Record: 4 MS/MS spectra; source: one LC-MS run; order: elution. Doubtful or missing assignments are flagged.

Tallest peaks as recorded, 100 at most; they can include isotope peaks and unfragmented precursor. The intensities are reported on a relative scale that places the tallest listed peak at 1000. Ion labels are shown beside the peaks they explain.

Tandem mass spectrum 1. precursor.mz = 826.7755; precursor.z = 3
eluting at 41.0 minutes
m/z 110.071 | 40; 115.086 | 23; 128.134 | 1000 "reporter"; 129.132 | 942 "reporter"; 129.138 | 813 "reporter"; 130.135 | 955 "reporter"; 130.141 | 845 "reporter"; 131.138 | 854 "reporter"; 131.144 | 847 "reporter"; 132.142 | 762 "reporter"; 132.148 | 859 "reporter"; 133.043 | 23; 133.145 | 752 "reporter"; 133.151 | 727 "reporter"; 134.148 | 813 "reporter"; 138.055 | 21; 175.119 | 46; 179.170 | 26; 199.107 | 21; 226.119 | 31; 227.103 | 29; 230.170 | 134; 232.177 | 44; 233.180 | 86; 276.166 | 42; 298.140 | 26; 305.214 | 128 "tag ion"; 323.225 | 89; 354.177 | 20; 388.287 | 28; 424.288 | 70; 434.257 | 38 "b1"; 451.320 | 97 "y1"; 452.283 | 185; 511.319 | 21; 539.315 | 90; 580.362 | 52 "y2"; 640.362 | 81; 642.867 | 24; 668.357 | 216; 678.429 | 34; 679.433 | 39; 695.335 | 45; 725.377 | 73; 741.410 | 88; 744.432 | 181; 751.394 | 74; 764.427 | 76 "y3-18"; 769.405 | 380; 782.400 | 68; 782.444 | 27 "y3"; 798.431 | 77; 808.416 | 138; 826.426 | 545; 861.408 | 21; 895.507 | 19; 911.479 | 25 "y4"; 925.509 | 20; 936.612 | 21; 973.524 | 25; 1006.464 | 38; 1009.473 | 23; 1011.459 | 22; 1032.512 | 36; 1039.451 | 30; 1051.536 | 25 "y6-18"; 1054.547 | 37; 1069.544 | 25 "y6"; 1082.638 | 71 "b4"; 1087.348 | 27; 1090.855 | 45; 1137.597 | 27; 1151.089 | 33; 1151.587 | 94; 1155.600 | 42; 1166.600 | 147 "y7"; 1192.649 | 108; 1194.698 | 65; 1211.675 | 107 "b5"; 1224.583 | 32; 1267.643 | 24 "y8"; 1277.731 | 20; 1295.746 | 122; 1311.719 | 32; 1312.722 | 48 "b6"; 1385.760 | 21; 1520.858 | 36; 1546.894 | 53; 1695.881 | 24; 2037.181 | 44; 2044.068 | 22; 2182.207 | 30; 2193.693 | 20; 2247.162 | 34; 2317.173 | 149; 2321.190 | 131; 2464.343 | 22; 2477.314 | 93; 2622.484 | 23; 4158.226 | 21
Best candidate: [+304.2071]-ESK[+304.2071]EETPGTEW[+15.9949]EK[+304.2071]
Reliability: 90%
Chemical formula: C90[13C]21H175N19[15N]6O37; Matched intensity: 70%; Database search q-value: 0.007; Order not fixed by the main ion series: S2-E4, G8-T9

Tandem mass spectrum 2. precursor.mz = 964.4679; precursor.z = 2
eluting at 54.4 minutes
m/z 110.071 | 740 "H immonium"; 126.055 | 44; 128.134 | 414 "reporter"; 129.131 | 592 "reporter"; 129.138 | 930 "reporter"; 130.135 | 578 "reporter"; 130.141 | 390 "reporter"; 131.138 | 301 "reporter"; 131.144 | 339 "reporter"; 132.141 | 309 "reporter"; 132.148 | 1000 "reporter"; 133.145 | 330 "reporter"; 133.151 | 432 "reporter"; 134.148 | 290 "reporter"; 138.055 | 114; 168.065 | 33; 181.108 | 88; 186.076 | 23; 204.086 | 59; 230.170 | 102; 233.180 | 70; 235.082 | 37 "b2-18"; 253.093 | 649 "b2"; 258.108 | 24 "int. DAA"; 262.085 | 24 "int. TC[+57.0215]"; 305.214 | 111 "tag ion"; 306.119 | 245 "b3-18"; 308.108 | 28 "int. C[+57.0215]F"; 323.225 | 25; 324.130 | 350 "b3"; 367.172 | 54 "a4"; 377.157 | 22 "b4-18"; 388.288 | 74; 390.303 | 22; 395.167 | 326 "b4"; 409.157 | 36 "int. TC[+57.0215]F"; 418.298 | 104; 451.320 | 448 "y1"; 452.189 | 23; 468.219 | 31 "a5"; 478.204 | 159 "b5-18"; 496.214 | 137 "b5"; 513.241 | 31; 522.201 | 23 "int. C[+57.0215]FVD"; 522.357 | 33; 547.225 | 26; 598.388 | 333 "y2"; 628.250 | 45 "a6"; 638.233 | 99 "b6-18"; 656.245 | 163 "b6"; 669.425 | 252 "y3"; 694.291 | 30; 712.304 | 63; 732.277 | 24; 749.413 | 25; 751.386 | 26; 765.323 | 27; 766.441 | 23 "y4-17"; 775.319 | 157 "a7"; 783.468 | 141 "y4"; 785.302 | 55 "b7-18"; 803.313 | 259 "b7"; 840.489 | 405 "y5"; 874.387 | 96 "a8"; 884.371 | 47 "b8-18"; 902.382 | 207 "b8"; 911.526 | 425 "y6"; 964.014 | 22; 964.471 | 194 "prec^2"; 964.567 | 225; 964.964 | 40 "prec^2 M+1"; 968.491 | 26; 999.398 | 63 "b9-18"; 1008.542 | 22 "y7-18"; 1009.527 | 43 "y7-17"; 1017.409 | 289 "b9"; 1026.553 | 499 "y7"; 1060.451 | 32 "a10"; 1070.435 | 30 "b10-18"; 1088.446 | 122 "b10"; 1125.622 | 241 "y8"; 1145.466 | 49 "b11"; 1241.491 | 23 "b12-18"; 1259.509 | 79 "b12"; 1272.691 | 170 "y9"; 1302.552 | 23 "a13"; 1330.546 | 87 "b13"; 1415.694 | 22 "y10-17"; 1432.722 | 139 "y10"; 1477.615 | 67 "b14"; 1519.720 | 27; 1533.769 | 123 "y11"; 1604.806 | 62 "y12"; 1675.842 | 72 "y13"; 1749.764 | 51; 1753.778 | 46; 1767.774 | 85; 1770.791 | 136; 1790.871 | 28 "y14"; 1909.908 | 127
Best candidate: HDAATC[+57.0215]FVDAGNAFK[+304.2071]
Reliability: 99%
Chemical formula: C78[13C]7H127N21[15N]2O26S; Matched intensity: 89%; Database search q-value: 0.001; Order not fixed by the main ion series: none

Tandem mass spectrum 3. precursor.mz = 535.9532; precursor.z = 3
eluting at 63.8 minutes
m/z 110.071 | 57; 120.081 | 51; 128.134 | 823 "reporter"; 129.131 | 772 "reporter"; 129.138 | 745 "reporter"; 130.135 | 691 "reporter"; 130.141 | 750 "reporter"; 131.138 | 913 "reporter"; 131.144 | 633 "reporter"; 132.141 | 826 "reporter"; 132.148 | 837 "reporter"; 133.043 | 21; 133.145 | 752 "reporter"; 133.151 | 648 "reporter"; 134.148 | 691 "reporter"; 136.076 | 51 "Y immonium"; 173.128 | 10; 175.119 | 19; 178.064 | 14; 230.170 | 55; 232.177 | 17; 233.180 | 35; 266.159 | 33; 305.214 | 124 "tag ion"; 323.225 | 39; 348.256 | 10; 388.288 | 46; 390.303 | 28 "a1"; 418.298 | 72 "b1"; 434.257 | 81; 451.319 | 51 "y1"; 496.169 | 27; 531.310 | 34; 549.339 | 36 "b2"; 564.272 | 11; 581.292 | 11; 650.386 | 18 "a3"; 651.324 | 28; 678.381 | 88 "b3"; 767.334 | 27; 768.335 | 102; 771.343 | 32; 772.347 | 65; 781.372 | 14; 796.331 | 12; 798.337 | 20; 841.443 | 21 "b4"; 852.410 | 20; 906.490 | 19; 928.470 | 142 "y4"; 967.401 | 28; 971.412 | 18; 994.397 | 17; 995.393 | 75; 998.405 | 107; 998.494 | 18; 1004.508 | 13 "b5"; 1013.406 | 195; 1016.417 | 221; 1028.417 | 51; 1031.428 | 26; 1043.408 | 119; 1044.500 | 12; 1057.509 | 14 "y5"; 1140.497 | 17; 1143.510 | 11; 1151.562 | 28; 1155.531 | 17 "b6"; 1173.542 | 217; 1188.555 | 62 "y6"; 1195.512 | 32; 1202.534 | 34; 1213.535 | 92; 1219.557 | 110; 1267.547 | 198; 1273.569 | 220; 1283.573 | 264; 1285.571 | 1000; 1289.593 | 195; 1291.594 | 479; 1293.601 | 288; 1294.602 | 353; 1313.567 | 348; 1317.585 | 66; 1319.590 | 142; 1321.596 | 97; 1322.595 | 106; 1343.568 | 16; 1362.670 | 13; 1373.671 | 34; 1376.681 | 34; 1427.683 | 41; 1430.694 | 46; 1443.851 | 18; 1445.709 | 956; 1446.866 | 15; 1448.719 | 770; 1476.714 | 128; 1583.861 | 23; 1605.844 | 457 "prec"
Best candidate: [+304.2071]-IMEYYEK[+304.2071] plus a sodium ion in place of a proton (+21.982 Da), site not determined
Reliability: 40%

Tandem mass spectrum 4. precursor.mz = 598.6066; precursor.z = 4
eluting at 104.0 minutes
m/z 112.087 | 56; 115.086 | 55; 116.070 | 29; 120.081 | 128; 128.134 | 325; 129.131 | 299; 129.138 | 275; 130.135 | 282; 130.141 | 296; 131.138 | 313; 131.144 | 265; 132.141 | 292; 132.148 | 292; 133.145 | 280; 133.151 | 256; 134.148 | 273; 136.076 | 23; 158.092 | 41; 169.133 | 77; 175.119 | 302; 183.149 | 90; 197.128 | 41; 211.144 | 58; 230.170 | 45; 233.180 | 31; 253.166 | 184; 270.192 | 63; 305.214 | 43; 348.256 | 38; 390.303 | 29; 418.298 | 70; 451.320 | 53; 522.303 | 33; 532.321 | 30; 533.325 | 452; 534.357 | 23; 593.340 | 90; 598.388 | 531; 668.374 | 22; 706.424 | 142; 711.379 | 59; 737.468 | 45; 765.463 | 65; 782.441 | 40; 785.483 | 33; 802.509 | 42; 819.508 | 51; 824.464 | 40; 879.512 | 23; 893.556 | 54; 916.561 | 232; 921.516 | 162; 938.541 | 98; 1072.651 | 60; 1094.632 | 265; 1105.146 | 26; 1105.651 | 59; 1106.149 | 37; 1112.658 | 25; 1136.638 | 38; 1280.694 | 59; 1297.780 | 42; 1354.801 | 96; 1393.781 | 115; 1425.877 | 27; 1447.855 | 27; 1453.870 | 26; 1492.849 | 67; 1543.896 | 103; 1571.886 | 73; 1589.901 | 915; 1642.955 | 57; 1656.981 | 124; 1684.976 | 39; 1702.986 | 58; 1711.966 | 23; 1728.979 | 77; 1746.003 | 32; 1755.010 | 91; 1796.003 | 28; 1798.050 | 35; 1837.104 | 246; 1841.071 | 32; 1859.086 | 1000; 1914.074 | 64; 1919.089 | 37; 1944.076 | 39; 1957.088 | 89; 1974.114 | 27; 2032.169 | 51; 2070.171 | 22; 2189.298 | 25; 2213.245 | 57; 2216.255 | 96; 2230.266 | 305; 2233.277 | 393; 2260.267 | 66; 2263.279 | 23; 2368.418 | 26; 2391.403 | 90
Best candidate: none found

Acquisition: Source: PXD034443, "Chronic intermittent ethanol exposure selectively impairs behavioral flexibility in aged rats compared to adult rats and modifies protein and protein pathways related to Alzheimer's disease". This sample is of Rattus norvegicus origin. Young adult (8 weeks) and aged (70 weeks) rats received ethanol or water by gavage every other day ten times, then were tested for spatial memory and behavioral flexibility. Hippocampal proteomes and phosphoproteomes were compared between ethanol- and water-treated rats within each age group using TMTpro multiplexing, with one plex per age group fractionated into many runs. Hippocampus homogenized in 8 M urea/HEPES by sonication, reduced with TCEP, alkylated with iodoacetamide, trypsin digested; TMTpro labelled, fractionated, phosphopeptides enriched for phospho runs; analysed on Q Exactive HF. The sample: material: hippocampus; time: aged (70 weeks old at start); tmt mix: ethanol gavage and water gavage rats; fraction: 17. Proteolytic enzyme: trypsin. Source instrument: Q Exactive HF.